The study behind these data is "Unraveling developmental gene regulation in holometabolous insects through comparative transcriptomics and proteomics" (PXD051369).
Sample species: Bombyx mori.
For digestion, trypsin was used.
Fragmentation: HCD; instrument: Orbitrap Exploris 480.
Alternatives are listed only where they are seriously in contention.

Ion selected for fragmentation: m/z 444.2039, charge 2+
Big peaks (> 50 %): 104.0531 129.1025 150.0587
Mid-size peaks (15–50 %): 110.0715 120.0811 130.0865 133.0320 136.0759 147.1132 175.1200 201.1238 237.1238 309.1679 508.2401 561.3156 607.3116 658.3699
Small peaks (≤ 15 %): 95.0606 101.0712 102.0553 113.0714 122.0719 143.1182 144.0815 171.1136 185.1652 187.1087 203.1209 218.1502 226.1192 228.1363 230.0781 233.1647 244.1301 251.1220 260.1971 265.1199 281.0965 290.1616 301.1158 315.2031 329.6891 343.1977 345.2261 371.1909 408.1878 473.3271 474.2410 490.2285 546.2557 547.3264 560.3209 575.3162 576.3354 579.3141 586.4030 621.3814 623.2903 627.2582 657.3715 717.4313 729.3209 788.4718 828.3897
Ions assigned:
y1 +M: 150.0587
y2 +M: 281.0965
y5 +KDV: 623.2903
b2 +TY: 265.1199
b4 +KD: 508.2401
b5 +V: 607.3116
b4-H2O: 490.2285
a2: 237.1238
a5: 579.3141
int(KDV): 343.1977
int(KDVM): 474.2410
immonium M: 104.0531
immonium Y: 136.0759
Peptide: TYKDVMM
How sure: highly likely
Also possible: nothing close
Mods: none
Chemical formula: C38H62N8O12S2
Error: +0.4 ppm
Bonds covered: 4 of 6
Neutral mass: 886.393 Da
Termini: one end was not made by the enzyme